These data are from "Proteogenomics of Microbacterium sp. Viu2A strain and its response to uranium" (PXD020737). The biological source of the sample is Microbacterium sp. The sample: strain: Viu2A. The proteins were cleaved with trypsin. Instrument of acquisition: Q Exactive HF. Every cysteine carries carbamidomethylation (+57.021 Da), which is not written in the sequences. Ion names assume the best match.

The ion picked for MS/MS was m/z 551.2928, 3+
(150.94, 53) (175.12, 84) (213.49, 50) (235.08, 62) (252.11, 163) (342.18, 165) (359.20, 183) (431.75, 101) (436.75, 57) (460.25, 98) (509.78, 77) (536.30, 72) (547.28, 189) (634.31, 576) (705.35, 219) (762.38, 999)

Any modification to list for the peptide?
None.

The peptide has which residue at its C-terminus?
Arginine, written R.

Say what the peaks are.
ion	m/z
y1	175.12
y3	359.20
y4	460.25
y5	547.28
y6	634.31
y7	705.35
y8	762.38
b2	252.11
b4	536.30
b10^2	509.78
y3-NH3	342.18
b2-NH3	235.08
b8-H2O^2	436.75

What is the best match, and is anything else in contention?
NHRKPGSIGASSTPSR, near certain, 99%